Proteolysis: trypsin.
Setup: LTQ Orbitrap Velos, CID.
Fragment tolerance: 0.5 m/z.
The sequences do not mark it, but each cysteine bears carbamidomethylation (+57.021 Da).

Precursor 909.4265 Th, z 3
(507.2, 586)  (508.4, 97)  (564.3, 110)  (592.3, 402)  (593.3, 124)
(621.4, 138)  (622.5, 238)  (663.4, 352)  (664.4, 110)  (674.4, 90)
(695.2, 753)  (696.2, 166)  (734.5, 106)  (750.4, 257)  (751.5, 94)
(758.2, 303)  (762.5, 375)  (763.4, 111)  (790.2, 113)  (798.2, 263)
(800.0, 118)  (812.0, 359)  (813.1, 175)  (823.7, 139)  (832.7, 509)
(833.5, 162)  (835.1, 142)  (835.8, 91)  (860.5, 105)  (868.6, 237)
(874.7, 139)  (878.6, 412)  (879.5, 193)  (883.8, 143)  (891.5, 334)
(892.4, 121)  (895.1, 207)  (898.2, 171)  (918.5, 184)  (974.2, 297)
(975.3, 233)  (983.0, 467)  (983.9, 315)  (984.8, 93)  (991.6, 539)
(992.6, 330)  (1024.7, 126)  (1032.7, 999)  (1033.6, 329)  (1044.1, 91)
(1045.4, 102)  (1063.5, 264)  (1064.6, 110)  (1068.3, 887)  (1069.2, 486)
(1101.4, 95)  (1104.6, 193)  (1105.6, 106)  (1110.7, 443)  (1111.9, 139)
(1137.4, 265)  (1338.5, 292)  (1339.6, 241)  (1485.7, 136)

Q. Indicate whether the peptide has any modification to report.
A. Yes, it carries cyclisation to pyroglutamate on the N-terminus.

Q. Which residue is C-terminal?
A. Arginine [R].

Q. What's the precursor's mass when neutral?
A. 2725.258 Da. Working: subtract the proton mass 1.00728 from the m/z, then multiply by 3.

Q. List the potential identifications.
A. (-17.03)-QLTEHAVEGDCDFHILKQDGQFR (confidence 0.99)

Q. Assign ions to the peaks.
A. 507.2 = y4 | 508.4 = y4 isotope | 564.3 = a5 | 592.3 = b5 | 593.3 = b5 isotope | 621.4 = y10²⁺ | 622.5 = y5 | 663.4 = b6 | 664.4 = b6 isotope | 695.2 = y11²⁺ | 734.5 = a7 or b13-H2O²⁺ | 750.4 = y6 | 751.5 = y6 isotope | 758.2 = y19³⁺ | 762.5 = b7 | 763.4 = b7 isotope | 812.0 = b14²⁺ | 832.7 = y13²⁺ | 860.5 = y7-H2O | 868.6 = b15²⁺ | 878.6 = y7 | 879.5 = y7 isotope | 891.5 = b8 | 892.4 = b8 isotope | 918.5 = y15²⁺ | 974.2 = y16-H2O²⁺ | 983.0 = y16²⁺ | 991.6 = y8 | 992.6 = y8 isotope | 1032.7 = y17²⁺ | 1044.1 = b18-H2O²⁺ | 1063.5 = b10 | 1064.6 = b10 isotope | 1068.3 = y18²⁺ | 1104.6 = y9 | 1105.6 = y9 isotope | 1110.7 = b19²⁺ | 1338.5 = b12 | 1339.6 = b12 isotope | 1485.7 = b13

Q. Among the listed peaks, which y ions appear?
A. y4, y5, y6, y7, y8, y9, y10, y11, y13, y15, y16, y17, y18 and y19.

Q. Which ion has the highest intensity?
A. m/z 1032.7 corresponds to y17²⁺, i.e. the last 17 residues (VEGDCDFHILKQDGQFR), charge 2+.

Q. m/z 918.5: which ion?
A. The peak at m/z 918.5 is y15²⁺: the last 15 residues (GDCDFHILKQDGQFR), charge 2+.

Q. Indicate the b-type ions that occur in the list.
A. b5, b6, b7, b8, b10, b12, b13, b14, b15 and b19.